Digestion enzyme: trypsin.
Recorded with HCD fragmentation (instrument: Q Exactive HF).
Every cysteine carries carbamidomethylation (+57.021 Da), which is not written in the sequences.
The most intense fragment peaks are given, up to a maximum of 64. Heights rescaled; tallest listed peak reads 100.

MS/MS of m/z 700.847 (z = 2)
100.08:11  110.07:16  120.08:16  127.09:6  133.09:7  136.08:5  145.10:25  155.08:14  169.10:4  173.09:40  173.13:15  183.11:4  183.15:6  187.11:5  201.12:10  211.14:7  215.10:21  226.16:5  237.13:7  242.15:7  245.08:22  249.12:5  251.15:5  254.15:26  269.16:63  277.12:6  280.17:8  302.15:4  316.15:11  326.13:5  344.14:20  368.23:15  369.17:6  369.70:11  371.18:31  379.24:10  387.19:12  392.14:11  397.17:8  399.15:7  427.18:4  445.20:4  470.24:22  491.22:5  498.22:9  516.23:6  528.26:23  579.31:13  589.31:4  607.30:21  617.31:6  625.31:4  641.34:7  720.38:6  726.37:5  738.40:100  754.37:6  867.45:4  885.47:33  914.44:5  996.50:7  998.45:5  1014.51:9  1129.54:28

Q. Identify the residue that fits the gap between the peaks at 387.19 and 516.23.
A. The match is glutamate (E): gap 129.04, residue mass 129.04.

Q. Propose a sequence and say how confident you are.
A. ATVDEFPLCVHL, probability 0.99

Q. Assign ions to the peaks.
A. y6 738.40, y2 269.16, b2 173.09, y7 885.47, internal PLC 371.18, y9 1129.54, b3-18 254.15, a2 145.10, y4 528.26, internal PLCV 470.24, internal DE 245.08, internal PLCVH 607.30, internal VD 215.10, internal VDE 344.14, Imm-H 110.07, Imm-F 120.08, internal TV-28 173.13, y3 368.23, b2-18 155.08, b4 387.19, internal DEF 392.14, internal TVD 316.15, y6^2 369.70, internal TV 201.12, y8 1014.51, b5-18 498.22, internal CVH 397.17, y5 641.34, internal VH 237.13, internal PL 211.14, y8-18 996.50, internal PL-28 183.15, b5 516.23, b4-18 369.17, internal EF 277.12, internal VDEF 491.22, y2-18 251.15, internal VD-28 187.11, internal VDE-18 326.13, internal EF-28 249.12, internal TV-18 183.11

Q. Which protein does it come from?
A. Large ribosomal subunit protein uL16 (RPL10, P41805), residues 41 to 52.